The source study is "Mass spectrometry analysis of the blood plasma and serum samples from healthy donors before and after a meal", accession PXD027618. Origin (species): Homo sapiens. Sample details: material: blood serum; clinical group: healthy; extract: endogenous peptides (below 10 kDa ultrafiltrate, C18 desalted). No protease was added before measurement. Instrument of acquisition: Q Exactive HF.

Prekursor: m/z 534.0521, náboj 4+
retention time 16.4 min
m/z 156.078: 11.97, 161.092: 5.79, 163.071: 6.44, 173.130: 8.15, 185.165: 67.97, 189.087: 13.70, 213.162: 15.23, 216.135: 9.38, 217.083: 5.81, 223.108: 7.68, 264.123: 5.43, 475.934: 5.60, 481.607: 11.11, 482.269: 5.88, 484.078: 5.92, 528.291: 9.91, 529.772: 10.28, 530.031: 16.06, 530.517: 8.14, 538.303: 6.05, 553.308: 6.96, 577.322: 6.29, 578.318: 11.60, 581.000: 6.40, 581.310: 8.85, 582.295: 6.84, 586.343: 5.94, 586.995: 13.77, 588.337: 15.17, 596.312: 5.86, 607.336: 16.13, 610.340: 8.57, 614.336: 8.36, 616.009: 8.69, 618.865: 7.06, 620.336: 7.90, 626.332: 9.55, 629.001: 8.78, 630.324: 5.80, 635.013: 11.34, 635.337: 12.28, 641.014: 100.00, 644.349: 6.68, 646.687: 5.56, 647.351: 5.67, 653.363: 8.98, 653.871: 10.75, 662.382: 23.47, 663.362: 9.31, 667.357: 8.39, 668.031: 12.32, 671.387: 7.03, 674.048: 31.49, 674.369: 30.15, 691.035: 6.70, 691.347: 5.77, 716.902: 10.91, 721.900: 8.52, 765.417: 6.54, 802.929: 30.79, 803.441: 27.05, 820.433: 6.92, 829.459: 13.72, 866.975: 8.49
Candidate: LVTSKGDKELRTGKEKVTSG (near certain, 99%)
Modifications: none
Mass error: -0.4 ppm
Matched intensity: 45%
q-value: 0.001
Source protein: Fibrinogen alpha chain (FGA, P02671)
Residues: 433-452
Taxon: Homo sapiens
Order not shown by the fragments: G6-D7, K8-E9, L10-K14, E15-V17, S19-G20
Ions assigned: 161.092 internal TS-CO; 163.071 y2; 185.165 a2; 189.087 internal TS; 213.162 b2; 216.135 internal SK; 264.123 y3; 578.318 y16^3; 588.337 y11^2; 607.336 y17^3; 620.336 y6; 641.014 y18^3; 644.349 y12-NH3^2; 674.048 y19^3; 716.902 y13^2; 765.417 y14-H2O^2; 802.929 y15^2; 866.975 y16^2